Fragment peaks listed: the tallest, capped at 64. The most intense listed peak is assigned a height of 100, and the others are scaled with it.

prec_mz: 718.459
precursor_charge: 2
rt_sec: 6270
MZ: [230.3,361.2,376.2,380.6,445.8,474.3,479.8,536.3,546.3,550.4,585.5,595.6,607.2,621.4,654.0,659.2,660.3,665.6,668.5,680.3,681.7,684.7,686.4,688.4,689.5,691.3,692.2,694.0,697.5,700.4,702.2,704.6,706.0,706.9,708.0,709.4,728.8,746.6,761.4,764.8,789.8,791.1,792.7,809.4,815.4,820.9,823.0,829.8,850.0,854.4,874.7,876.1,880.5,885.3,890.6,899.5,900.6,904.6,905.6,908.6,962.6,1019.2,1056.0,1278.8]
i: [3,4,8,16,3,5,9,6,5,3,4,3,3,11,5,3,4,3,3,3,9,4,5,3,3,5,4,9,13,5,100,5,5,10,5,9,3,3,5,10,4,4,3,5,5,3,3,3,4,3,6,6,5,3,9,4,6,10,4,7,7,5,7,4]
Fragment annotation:
| m/z | ion |
|---|---|
| 376.2 | y1 |
| 546.3 | y2 |
| 815.4 | y5 |
| 962.6 | y6 |
| 361.2 | b1 |
| 474.3 | b2 |
| 621.4 | b3 |
| 890.6 | b6 |
| 702.2 | b4-H2O |
| 709.4 | precursor-H2O(2+) |
Candidate sequences: {"(+229.16)-MIFVGIK(+42.01)K(+229.16)": "95%"}
Elemental formula: C63[13C]8H120N12[15N]2O14S
Intensity explained: 37%
Backbone bonds with an ion: 5 of 7
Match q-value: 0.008
Protein: Cytochrome c (CYCS, P99999)
Protein positions: 81-88
Species: Homo sapiens
Order not fixed by the main ion series: V4-I6

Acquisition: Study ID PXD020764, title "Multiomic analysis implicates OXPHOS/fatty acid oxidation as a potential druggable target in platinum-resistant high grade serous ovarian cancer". Source species: Homo sapiens. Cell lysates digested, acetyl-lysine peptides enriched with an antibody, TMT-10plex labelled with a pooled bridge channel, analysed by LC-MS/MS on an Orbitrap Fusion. Conditions of this sample: material: cells; health: high grade serous ovarian cancer; extract: acetyl-lysine peptide enrichment (acetylome); multiplexed conditions: cell line pairs (platinum-sensitive and resistant), carboplatin 8 h, 24 h or vehicle, plus bridge channel. Digestion was done with trypsin. Instrument used: Orbitrap Fusion. Fragmentation used: CID. Fragment masses are of low resolution, good to about 0.5 m/z.